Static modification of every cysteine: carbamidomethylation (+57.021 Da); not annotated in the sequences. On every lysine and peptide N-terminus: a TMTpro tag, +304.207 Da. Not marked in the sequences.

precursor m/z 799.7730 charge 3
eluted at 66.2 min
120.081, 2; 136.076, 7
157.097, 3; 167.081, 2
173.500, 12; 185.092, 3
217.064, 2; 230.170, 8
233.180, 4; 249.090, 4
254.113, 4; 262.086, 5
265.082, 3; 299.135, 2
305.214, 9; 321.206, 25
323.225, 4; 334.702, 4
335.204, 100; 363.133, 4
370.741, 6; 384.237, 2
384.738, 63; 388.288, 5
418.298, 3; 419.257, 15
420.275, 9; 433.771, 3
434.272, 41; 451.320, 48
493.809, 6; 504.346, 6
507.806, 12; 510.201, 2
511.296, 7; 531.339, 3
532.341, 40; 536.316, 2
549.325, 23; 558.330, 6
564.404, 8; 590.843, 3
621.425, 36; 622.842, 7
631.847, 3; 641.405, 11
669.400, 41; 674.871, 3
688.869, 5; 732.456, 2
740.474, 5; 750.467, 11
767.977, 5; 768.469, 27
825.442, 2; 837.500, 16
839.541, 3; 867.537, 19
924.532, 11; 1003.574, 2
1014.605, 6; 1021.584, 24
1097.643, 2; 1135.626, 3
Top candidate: NLHVVFTM(ox)NPSSEGLK
How sure: confident, 99%
Other possibilities: none close
Modified residues: oxidation on M8; Formula: C94[13C]14H175N23[15N]4O31S; Monoisotopic mass: 2396.3019 Da; Mass error: -2.0 ppm; Intensity explained: 84%; Residues whose order the peaks leave open: none
Fragment annotation:
ion	m/z
y1	451.320
y2	564.404
y3	621.425
y4	750.467
y5	837.500
y6	924.532
y7	1021.584
y7(2+)	511.296
y8	1135.626
b1	419.257
b2	532.341
b3	669.400
b3(2+)	335.204
b4	768.469
b4(2+)	384.738
b5	867.537
b5(2+)	434.272
b6	1014.605
b6(2+)	507.806
b7(2+)	558.330
b8(2+)	631.847
b9(2+)	688.869
y4-H2O	732.456
y7-H2O	1003.574
b7-H2O	1097.643
b7-H2O(2+)	549.325
b8-H2O(2+)	622.842
a2	504.346
a3	641.405
a4	740.474
a5	839.541
int. PS-CO	157.097
int. PS-H2O	167.081
int. PS	185.092
int. TM(ox)	249.090
int. M(ox)N	262.086
int. NPS	299.135
int. TM(ox)N	363.133
int. FTM(ox)N	510.201
immonium F	120.081
whole tag	305.214

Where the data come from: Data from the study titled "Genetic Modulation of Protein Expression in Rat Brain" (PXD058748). The sample analysed here came from Rattus norvegicus. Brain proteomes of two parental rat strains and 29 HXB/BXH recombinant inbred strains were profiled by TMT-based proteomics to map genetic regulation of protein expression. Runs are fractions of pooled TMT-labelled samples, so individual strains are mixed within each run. Sample conditions: material: whole brain. The protein sample was treated with trypsin for digestion. Run on Orbitrap Fusion, fragmented with HCD.